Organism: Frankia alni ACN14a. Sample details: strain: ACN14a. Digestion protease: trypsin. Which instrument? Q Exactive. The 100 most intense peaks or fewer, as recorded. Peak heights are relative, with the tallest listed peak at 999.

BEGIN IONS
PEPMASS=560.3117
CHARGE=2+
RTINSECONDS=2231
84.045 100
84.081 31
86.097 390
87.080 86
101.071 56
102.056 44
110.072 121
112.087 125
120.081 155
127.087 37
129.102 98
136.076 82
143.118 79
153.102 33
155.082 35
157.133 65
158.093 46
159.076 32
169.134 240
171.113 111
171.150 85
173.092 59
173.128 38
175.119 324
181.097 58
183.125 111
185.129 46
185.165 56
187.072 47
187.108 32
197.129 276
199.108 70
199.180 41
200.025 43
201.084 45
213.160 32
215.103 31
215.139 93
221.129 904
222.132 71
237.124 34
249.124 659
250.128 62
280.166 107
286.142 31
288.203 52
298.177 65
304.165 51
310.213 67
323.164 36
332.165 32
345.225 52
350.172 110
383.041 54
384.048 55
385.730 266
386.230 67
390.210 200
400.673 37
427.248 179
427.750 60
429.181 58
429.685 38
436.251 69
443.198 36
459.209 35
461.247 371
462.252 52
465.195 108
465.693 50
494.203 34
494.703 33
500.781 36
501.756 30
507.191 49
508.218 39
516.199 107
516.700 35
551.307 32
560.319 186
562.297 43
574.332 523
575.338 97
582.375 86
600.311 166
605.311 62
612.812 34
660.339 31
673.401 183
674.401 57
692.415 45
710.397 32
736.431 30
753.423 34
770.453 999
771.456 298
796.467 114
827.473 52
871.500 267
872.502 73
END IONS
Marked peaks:
86.10,Imm-L/I
112.09,Imm-R-NH3
120.08,Imm-F
157.13,IA-CO internal
158.09,y1-NH3
159.08,AS internal
169.13,PV-CO internal
171.11,TP-CO internal
175.12,y1
181.10,TP-H2O internal
185.13,IA internal
185.17,VI-CO internal
197.13,PV internal
199.11,TP internal
213.16,VI internal
221.13,a2
222.13,a2 iso1
249.12,b2
250.13,b2 iso1
280.17,TPV-H2O internal
298.18,TPV internal
310.21,PVI internal
332.17,b3-H2O
350.17,b3
385.73,y8++
386.23,y8++ iso1
390.21,y4
427.25,y9-H2O++
427.75,y9-H2O++ iso1
436.25,y9++
461.25,y5
462.25,y5 iso1
500.78,y10-H2O++
551.31,parent-H2O++
574.33,y6
575.34,y6 iso1
673.40,y7
674.40,y7 iso1
753.42,y8-NH3
770.45,y8
771.46,y8 iso1
871.50,y9
872.50,y9 iso1
Interpretation: TFTPVIAGASR [99%]
PTMs: none
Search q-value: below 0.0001
Protein's organism: Frankia alni